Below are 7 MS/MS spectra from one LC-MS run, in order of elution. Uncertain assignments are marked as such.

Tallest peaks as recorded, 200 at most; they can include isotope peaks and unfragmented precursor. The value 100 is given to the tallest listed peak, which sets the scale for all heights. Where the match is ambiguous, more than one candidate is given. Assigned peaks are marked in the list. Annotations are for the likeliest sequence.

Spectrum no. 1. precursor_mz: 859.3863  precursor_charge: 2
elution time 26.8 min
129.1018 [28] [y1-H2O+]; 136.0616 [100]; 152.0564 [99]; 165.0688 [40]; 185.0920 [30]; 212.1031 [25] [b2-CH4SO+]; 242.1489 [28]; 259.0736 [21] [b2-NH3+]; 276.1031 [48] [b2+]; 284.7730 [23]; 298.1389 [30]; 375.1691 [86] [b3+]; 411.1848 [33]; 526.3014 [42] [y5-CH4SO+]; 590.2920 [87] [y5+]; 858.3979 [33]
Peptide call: M(ox)QVGQYQNYPQAM(ox)K
Estimated confidence: weak, 60%
Not ruled out: none of these (weak, 40%)
Observed mass: 1716.758 Da

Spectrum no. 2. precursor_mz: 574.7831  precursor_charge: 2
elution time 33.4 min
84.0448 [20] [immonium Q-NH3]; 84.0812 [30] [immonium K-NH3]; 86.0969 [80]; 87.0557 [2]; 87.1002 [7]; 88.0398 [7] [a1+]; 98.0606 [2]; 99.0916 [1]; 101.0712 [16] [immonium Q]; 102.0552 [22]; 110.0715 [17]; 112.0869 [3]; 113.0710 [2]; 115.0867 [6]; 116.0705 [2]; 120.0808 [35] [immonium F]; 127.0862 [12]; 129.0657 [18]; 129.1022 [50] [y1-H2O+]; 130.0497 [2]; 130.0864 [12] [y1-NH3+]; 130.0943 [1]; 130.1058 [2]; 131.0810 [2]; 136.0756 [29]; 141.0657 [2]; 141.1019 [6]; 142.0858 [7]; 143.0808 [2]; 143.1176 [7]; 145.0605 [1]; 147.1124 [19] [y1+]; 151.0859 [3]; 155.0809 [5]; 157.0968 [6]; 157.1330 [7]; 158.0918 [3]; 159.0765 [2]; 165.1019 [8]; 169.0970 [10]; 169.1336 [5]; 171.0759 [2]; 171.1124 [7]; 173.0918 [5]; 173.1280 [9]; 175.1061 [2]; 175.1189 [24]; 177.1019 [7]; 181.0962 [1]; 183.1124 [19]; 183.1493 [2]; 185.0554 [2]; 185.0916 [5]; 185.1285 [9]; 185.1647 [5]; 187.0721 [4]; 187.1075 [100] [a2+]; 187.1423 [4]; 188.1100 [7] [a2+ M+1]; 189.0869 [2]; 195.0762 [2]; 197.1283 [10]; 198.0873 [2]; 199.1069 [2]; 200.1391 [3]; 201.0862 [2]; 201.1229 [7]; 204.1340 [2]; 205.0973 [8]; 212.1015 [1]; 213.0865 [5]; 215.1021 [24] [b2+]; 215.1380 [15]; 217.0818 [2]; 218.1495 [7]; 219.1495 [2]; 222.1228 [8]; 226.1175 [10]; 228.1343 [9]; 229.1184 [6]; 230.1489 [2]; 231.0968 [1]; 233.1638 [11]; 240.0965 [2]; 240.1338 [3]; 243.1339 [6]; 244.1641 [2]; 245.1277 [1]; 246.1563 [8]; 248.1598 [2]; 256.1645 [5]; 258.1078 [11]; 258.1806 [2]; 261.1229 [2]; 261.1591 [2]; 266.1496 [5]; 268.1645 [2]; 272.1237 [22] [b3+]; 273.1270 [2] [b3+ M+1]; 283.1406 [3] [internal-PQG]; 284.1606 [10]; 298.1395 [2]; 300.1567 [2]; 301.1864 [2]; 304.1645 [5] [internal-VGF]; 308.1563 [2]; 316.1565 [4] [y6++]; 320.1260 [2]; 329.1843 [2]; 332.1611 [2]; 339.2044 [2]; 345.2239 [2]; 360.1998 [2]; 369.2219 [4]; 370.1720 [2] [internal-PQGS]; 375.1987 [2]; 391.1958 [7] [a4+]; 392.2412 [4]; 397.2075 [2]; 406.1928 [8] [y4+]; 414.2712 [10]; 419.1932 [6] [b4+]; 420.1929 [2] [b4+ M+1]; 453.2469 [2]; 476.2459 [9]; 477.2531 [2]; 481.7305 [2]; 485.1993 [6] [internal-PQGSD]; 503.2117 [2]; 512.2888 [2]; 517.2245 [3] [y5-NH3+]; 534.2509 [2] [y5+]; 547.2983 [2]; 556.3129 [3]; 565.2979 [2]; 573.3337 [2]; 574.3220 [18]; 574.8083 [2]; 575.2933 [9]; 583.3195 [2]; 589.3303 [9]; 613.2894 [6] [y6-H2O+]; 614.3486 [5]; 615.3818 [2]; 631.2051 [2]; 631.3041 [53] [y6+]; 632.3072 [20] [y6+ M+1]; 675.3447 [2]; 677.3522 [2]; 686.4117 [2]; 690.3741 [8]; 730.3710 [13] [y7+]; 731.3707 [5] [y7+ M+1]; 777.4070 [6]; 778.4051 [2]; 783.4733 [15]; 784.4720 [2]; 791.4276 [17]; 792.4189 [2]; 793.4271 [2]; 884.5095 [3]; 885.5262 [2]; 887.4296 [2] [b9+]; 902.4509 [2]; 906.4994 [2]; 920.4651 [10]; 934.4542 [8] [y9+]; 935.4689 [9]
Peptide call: DVGFVPQGSDK
Estimated confidence: very strong, 99%
Formula: C50H77N13O18; Theoretical neutral mass: 1147.5510 Da; Mass error: +0.6 ppm; Observed mass: 1147.552 Da

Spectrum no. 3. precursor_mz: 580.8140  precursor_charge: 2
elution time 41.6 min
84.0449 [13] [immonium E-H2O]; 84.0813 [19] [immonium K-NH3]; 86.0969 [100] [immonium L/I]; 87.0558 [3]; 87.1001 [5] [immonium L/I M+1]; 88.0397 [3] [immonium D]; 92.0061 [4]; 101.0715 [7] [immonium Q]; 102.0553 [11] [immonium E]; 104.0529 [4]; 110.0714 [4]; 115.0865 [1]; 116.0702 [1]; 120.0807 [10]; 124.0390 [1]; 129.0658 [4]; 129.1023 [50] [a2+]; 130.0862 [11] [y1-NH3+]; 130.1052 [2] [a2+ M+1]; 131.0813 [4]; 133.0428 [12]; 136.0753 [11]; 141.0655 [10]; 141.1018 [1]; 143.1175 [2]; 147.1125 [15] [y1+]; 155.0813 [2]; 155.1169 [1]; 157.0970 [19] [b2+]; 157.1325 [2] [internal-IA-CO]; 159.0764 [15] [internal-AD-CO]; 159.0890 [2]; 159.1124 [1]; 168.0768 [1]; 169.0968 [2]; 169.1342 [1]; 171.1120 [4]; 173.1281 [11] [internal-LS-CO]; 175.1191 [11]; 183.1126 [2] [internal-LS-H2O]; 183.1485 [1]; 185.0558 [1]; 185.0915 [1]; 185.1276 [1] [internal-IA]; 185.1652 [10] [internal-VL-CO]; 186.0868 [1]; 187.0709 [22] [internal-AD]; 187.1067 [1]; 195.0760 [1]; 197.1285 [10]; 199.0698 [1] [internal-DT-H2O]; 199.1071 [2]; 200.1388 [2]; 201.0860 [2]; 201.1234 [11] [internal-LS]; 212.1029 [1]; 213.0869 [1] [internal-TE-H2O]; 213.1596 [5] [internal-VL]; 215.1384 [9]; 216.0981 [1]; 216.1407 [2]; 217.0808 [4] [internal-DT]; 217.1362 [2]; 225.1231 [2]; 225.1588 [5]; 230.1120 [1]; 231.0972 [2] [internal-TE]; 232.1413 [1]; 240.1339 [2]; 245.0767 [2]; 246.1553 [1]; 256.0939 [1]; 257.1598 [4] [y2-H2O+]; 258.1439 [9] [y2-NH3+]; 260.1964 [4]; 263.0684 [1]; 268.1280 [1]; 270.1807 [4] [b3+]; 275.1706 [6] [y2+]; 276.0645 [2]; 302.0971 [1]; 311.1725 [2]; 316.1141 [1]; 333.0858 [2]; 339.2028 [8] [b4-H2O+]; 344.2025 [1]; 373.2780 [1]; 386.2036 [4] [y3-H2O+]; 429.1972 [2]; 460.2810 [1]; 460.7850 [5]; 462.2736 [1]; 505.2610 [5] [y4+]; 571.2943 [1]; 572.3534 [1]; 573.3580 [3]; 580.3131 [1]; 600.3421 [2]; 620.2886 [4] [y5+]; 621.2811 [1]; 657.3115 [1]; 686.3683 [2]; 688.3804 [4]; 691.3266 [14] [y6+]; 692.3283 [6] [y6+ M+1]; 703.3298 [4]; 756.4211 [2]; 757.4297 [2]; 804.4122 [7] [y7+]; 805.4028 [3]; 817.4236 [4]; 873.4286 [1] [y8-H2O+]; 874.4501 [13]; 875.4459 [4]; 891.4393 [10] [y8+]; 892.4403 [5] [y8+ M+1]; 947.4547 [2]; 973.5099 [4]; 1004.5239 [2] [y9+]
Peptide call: GVLSIADTEQK
Estimated confidence: very strong, 99%
Formula: C49H85N13O19; Theoretical neutral mass: 1159.6085 Da; Mass error: +4.3 ppm; Observed mass: 1159.613 Da

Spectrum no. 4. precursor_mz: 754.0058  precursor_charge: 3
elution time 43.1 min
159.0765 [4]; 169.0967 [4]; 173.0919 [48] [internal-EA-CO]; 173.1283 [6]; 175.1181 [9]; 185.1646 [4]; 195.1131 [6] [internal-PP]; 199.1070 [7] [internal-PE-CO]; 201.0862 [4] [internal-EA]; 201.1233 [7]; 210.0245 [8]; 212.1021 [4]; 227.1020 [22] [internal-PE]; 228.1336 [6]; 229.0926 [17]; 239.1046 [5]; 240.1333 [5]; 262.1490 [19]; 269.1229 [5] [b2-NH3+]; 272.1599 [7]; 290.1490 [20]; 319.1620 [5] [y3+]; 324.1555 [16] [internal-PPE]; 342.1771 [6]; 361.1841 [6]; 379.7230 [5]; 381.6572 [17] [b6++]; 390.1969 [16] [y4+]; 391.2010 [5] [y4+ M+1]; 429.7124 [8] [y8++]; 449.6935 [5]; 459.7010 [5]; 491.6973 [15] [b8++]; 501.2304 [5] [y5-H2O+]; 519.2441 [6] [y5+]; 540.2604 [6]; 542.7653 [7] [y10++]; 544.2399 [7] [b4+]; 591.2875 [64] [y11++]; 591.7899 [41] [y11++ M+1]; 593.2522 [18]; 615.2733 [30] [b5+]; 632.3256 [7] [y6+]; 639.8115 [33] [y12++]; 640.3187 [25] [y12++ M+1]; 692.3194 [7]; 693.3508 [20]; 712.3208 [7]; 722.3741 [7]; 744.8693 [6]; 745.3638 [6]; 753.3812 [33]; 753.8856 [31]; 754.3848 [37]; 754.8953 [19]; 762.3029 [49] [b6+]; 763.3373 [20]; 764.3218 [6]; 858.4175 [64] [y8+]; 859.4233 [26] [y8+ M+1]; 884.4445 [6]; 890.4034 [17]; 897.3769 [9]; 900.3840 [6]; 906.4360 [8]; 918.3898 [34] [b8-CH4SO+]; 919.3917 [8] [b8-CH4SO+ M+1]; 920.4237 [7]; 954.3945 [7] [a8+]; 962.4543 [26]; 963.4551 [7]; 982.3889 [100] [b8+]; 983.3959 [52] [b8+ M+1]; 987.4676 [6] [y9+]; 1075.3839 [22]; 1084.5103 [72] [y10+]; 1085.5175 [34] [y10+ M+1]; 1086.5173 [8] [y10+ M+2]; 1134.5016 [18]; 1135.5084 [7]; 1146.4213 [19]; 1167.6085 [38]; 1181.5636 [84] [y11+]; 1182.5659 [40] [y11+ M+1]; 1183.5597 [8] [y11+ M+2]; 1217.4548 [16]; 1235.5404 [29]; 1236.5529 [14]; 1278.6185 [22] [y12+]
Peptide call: EREEAM(ox)YGPPPEPELEAGDK
Estimated confidence: very strong, 99%
Formula: C96H146N24O37S; Theoretical neutral mass: 2259.0001 Da; Mass error: -2.0 ppm; Observed mass: 2258.996 Da

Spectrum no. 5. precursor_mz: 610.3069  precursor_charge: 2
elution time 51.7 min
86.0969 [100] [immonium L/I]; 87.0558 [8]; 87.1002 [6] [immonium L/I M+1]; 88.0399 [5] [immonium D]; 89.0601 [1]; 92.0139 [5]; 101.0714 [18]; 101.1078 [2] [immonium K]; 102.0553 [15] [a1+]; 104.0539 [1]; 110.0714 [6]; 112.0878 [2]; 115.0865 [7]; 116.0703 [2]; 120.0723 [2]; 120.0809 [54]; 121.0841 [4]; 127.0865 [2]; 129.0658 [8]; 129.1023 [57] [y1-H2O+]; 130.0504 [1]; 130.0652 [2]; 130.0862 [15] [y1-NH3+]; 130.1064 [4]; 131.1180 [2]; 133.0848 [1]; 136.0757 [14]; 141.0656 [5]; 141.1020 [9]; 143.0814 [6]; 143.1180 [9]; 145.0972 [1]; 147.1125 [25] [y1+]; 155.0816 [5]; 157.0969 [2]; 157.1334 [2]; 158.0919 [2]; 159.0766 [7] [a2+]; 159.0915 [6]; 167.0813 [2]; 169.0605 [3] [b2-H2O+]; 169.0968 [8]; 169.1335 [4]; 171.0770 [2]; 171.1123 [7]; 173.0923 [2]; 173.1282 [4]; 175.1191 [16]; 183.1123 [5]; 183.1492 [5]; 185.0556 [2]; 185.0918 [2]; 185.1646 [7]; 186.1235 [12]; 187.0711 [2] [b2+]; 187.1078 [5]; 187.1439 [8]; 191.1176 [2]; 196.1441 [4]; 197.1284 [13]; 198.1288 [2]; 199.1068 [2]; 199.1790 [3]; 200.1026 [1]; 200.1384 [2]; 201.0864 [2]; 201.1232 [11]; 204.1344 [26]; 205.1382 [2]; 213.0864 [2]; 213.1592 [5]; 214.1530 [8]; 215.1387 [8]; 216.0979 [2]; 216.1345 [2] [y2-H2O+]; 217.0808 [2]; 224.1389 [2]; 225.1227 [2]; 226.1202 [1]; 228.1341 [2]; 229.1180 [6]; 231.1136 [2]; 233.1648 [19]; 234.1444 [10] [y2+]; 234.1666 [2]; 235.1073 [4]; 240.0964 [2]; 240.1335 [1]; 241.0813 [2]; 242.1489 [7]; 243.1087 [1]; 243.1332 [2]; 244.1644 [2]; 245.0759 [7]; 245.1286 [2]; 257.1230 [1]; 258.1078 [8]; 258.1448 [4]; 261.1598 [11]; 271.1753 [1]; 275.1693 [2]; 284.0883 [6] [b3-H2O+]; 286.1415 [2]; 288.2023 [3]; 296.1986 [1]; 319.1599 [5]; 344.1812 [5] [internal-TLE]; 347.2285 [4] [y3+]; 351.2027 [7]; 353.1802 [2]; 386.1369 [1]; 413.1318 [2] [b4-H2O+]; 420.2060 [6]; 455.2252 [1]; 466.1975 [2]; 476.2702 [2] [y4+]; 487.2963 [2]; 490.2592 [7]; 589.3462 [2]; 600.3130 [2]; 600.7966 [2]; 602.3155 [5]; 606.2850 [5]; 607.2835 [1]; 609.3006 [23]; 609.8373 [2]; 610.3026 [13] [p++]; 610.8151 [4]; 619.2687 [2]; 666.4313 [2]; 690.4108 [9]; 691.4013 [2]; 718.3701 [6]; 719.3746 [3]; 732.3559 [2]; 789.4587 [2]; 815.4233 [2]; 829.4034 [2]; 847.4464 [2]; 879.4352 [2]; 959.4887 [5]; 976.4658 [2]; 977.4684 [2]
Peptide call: EGDEVTLEISK
Estimated confidence: very strong, 99%
Formula: C51H86N12O22; Theoretical neutral mass: 1218.5980 Da; Mass error: +1.1 ppm; Observed mass: 1218.599 Da

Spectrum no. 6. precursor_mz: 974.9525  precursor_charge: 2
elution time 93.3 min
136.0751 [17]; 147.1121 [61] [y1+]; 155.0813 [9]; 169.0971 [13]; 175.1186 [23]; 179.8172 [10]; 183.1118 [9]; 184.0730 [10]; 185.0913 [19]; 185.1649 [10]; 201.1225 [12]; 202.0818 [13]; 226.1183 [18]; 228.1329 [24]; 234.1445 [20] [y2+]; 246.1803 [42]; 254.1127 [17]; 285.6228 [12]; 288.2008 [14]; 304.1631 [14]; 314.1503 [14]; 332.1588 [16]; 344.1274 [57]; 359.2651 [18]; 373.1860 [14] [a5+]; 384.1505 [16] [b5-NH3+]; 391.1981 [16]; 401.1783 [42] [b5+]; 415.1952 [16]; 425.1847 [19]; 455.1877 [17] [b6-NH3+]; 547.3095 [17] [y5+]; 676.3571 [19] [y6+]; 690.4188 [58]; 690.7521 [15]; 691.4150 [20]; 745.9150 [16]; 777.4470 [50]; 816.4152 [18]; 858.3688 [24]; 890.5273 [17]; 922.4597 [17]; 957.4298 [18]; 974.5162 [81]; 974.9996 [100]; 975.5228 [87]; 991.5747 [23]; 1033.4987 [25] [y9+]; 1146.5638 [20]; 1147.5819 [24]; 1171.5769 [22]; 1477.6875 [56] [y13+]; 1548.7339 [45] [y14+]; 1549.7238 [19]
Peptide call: GASNAASDELEEVEAELSK
Estimated confidence: strong, 90%
Formula: C79H129N21O36; Theoretical neutral mass: 1947.8909 Da; Mass error: -0.2 ppm; Observed mass: 1947.890 Da

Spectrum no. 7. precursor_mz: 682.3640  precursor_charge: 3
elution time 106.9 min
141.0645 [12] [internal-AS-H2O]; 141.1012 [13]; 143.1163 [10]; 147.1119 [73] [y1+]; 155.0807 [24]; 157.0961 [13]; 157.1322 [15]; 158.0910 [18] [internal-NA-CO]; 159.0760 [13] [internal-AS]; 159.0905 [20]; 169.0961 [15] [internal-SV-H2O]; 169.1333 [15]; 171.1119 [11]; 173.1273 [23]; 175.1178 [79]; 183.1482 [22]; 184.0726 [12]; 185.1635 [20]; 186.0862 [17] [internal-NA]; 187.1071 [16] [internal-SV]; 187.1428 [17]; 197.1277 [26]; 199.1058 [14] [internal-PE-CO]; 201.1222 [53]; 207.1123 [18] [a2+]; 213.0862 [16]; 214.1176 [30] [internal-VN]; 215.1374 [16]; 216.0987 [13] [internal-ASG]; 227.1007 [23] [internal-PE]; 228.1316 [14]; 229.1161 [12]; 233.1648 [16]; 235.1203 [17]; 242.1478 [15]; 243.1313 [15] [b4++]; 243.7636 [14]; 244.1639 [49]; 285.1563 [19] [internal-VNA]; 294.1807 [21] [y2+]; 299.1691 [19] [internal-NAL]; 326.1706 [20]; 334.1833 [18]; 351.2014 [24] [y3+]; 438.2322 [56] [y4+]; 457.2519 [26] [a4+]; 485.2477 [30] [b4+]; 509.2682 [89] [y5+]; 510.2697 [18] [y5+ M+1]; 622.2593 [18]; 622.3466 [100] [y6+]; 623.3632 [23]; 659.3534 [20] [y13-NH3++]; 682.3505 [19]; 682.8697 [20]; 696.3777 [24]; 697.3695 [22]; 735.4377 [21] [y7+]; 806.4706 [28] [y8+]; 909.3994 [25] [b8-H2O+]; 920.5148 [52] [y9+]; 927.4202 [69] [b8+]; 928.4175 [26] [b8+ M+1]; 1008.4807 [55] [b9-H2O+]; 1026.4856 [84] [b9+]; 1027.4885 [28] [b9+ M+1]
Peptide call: AYLHPEESVVNALLASGFK
Estimated confidence: very strong, 99%
Formula: C94H145N23O28; Theoretical neutral mass: 2044.0629 Da; Mass error: +3.5 ppm; Observed mass: 2044.070 Da

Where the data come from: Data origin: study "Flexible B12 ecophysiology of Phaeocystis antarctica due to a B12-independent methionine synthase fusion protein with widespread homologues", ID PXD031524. Species of origin: Phaeocystis antarctica. Tryptic digests of culture proteins; trap and C18 reverse-phase nano-LC (140 min gradient) on a Q Exactive Orbitrap, data-dependent top-10 MS2, label-free. The peptides come from proteins digested with trypsin. Instrument: Q Exactive.